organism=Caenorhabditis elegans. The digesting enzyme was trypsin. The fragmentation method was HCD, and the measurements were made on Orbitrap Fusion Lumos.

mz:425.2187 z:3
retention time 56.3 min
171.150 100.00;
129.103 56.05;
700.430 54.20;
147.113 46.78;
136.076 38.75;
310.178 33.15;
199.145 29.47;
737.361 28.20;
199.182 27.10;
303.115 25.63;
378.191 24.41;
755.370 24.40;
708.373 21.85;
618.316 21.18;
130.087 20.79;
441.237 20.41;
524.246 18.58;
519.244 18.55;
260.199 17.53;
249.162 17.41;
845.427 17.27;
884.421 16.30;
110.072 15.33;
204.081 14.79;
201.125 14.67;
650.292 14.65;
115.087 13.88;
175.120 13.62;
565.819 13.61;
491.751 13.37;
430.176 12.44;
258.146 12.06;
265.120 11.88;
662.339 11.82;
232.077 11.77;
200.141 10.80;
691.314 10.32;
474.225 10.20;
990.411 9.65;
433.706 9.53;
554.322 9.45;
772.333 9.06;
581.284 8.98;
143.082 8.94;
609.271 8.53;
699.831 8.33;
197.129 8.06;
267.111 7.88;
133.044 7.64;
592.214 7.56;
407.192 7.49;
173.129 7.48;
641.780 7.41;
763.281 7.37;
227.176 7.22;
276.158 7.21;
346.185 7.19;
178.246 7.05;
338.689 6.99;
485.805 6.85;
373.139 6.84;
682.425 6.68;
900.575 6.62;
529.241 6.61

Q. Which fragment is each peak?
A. 147.113 = y1; 276.158 = y2; 519.244 = y4; 618.316 = y5; 755.370 = y6; 378.191 = y6^2; 884.421 = y7; 524.246 = y8^2; 227.176 = b2; 129.103 = y1-H2O; 130.087 = y1-NH3; 258.146 = y2-H2O; 737.361 = y6-H2O; 433.706 = y7-H2O^2; 199.182 = a2; 373.139 = NEE internal; 430.176 = YEH internal; 110.072 = Imm-H; 136.076 = Imm-Y

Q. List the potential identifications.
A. LLYEHVNEEK (0.99)

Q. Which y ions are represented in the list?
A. y1, y2, y4, y5, y6, y7 and y8.

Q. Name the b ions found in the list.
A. b2.

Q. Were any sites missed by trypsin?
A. Zero.

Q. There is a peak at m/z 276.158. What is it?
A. Identity of m/z 276.158: y2 - the last 2 residues (EK), charge 1+.